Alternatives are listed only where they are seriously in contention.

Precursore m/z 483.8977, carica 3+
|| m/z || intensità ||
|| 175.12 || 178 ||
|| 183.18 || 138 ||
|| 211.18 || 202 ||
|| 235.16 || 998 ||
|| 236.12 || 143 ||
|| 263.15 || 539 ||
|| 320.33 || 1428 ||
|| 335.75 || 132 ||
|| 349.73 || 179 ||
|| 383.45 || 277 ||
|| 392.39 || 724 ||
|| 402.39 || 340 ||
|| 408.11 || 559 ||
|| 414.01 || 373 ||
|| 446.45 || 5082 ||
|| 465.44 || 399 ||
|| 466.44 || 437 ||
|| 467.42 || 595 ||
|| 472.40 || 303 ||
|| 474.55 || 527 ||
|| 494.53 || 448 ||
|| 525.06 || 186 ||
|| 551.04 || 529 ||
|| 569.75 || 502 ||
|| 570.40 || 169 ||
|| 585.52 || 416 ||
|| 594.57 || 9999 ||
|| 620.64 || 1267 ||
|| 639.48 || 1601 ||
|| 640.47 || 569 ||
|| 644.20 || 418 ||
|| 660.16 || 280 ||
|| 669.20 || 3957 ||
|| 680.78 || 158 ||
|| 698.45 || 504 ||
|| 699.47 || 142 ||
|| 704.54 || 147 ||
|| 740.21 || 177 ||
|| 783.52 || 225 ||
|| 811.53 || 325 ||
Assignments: 494.53 y(9)^2, 551.04 y(10)^2 +I, 594.57 y(11)^2 +S, 263.15 b(2) +YV, 446.45 b(9)-H2O^2, 235.16 a(2)
Interpretation: YVSIDGGMSDHIR, probability 0.98
Formula: C61H96N18O21S; Monoisotopic mass: 1448.6718 Da; Precursor error: -0.4 ppm; Backbone bonds with an ion: 3 of 12; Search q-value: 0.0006; Organism: Staphylococcus aureus; Stretches of unproven order: Y1-V2, D5-R13

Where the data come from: Sample organism: Staphylococcus aureus subsp. aureus str. Newman. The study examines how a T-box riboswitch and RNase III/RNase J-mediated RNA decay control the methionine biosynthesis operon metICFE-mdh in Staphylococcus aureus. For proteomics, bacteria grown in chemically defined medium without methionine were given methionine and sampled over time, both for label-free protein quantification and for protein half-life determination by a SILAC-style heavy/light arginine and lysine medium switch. Protein digestion was performed with trypsin. The fragment scans are low resolution (about ±0.5 m/z).